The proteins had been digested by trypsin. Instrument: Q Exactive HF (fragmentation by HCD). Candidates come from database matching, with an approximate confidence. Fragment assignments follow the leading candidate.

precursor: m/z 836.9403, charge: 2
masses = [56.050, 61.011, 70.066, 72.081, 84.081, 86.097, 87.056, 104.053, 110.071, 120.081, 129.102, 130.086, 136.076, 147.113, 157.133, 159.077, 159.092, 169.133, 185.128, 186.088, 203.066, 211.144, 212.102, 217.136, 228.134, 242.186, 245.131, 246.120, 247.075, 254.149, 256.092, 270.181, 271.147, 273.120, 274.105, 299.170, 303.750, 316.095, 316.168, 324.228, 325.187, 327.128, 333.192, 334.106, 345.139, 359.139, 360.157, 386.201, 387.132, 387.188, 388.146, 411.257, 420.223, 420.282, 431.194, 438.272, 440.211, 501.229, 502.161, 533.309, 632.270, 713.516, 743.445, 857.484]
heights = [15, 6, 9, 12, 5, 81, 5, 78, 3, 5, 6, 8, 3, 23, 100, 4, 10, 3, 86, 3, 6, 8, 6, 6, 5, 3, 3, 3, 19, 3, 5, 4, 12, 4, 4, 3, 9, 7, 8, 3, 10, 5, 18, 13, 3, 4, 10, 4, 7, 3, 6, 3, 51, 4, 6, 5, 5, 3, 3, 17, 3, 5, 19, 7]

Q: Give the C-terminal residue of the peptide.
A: Residue: lysine (K).

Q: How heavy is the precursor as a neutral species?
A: Computed: 1671.866 Da. Method: (m/z − 1.00728) × 2.

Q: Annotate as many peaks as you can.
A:
m/z 147.11: y1
m/z 333.19: y2
m/z 420.22: y3
m/z 533.31: y4
m/z 743.45: y6
m/z 857.48: y7
m/z 185.13: b2
m/z 316.17: b3
m/z 431.19: b4
m/z 129.10: y1-H2O
m/z 130.09: y1-NH3
m/z 157.13: a2
m/z 159.08: SA internal
m/z 186.09: AN internal
m/z 203.07: DS internal
m/z 211.14: PL internal
m/z 212.10: NP internal
m/z 217.14: LM-CO internal
m/z 228.13: NI internal
m/z 245.13: LM internal
m/z 247.08: MD internal
m/z 256.09: DSA-H2O internal
m/z 273.12: SAN internal
m/z 274.11: DSA internal
m/z 299.17: ANI internal
m/z 316.10: MDS-H2O internal
m/z 324.23: PLL internal
m/z 325.19: INP internal
m/z 334.11: MDS internal
m/z 360.16: LMD internal
m/z 386.20: SANI internal
m/z 388.15: DSAN internal
m/z 411.26: PLLS internal
m/z 438.27: INPL internal
m/z 70.07: P immonium
m/z 84.08: K-NH3 immonium
m/z 86.10: L/I immonium
m/z 87.06: N immonium
m/z 104.05: M immonium
m/z 159.09: W immonium

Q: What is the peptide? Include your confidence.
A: {"ALMDSANINPLLSWK": "very strong"}

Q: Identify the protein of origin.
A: Periplasmic component (OppA) (R53137_KAKDMLNK_01432, A0ABM9N0L3), residues 503 to 517; the same sequence is also encoded elsewhere (other genes: 1).

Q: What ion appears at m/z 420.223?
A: m/z: 420.223 | Ion: y3 | Description: the last 3 residues (SWK), charge 1+